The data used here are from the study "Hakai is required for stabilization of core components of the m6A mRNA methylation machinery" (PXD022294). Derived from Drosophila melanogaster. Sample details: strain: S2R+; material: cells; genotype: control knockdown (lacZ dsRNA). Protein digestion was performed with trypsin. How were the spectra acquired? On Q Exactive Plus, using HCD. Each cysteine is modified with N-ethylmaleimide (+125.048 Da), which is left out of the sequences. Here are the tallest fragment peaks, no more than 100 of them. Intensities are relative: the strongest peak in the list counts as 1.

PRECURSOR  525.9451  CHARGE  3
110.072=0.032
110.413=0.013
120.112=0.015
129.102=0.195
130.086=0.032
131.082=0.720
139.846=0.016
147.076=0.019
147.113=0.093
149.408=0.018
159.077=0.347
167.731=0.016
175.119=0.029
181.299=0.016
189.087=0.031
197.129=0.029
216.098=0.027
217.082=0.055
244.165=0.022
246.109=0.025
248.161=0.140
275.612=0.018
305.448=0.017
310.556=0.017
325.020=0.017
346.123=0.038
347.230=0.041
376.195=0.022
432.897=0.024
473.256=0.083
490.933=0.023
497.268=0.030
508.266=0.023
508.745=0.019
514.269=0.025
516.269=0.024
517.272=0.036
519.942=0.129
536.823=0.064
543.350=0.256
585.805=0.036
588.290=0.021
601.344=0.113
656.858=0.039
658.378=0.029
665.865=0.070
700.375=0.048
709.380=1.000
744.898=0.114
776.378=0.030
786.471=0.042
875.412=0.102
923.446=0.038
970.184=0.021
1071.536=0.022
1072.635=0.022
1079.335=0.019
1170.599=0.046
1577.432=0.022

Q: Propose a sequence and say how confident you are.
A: SASEESAKKDPVVTK
Assignment confidence: firm, 99%

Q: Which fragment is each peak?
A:
y13^2+ 709.380
a2 131.082
b2 159.077
y5 543.350
y1-H2O 129.102
y2 248.161
p-H2O^3+ 519.942
y14^2+ 744.898
y11^2+ 601.344
y1 147.113
y13^3+ 473.256
y12^2+ 665.865
y10^2+ 536.823
int. SE 217.082
y13-H2O^2+ 700.375
y7 786.471
y3 347.230
y12-H2O^2+ 656.858
int. SEE 346.123
y1-NH3 130.086
int. SE-CO 189.087
y6 658.378
int. PV 197.129
b3 246.109
y10 1072.635